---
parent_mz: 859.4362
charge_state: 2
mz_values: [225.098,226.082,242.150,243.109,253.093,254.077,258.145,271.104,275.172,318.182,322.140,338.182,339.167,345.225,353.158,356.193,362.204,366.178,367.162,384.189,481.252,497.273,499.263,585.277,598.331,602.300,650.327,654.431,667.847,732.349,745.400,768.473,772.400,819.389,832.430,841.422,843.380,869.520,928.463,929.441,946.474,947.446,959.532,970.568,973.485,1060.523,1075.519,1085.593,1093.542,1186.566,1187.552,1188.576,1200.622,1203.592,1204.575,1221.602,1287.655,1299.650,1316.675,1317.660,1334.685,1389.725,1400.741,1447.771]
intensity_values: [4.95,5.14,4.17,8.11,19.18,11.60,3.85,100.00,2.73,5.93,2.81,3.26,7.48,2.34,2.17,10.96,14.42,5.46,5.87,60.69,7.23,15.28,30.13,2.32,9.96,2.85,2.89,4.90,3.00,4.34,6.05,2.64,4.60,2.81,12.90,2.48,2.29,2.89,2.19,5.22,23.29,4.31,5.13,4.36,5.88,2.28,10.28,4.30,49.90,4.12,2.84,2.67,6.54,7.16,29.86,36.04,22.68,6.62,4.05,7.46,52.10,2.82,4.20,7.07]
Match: [+27.9949]-NQILQFNSFVHSQK (prob. 85%); alternatively something unlisted (prob. 15%)
Mass error: -0.3 ppm; Cleavages seen: 11 of 13; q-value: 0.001; From protein: Nucleoporin NUP82 (NUP82, P40368); Location: 636-649; Taxon: Saccharomyces cerevisiae; Order taken from the database: N1-Q2, Q13-K14
Peak assignments: 271.104 -> b2 | 384.189 -> b3 | 1334.685 -> y11 | 1093.542 -> y9 | 1221.602 -> y10 | 499.263 -> y4 | 1204.575 -> y10-NH3 | 946.474 -> y8 | 253.093 -> b2-H2O | 497.273 -> b4 | 362.204 -> y3 | 832.430 -> y7 | 254.077 -> b2-NH3 | 356.193 -> a3 | 598.331 -> y5 | 243.109 -> a2 | 1317.660 -> y11-NH3 | 481.252 -> y4-H2O | 1203.592 -> y10-H2O | 1447.771 -> y12 | 745.400 -> y6 | 367.162 -> b3-NH3 | 366.178 -> b3-H2O | 929.441 -> y8-NH3 | 225.098 -> int(HS) | 772.400 -> b6 | 242.150 -> int(QI) | 1316.675 -> y11-H2O | 258.145 -> y2-NH3 | 667.847 -> y11^2 | 602.300 -> y10-H2O^2 | 275.172 -> y2 | 928.463 -> y8-H2O | 353.158 -> int(HSQ)

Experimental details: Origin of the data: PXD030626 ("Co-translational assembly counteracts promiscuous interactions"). Sample from Saccharomyces cerevisiae. Strep-Tactin affinity pull-down eluates reduced (TCEP), alkylated (IAA), S-trap tryptic digestion, OASIS desalting; nano-LC C18 (50 cm) 90 min gradient, data-dependent HCD on Orbitrap Fusion Lumos. Experimental condition: material: affinity pull-down eluate. Enzyme used for proteolysis: trypsin. Data acquired on Orbitrap Fusion Lumos. Charge deconvolution was applied to those fragments whose charge was readable.